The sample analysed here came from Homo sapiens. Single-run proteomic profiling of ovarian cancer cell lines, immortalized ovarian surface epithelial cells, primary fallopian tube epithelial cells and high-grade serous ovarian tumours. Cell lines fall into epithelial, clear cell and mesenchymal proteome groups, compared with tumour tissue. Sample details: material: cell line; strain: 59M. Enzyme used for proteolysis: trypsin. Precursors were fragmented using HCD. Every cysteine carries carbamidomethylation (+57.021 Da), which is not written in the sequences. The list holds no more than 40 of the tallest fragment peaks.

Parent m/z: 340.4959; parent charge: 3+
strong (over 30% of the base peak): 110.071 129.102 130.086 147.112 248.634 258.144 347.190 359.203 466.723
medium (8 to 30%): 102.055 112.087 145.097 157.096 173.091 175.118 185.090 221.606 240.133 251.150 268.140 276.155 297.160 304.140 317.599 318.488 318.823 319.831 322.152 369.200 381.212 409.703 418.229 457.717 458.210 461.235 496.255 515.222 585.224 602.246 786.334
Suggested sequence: SNREDAAEK
Assignment confidence: almost certain, 99%
Formula: C39H66N14O18
Calculated monoisotopic mass: 1018.4680 Da
Precursor mass error: -2.0 ppm
Cleavages seen: 6 of 8
Neutral mass: 1018.466 Da
Residues whose order the peaks leave open: R3-D5
Ion assignments: 102.06 -> imm E | 112.09 -> imm R-NH3 | 129.10 -> y1-H2O | 130.09 -> y1-NH3 | 147.11 -> y1 | 258.14 -> y2-H2O | 276.16 -> y2 | 347.19 -> y3 | 409.70 -> y7++ | 418.23 -> y4 | 457.72 -> y8-H2O++ | 458.21 -> y8-NH3++ | 466.72 -> y8++ | 515.22 -> int NRED | 585.22 -> b5-NH3 | 602.25 -> b5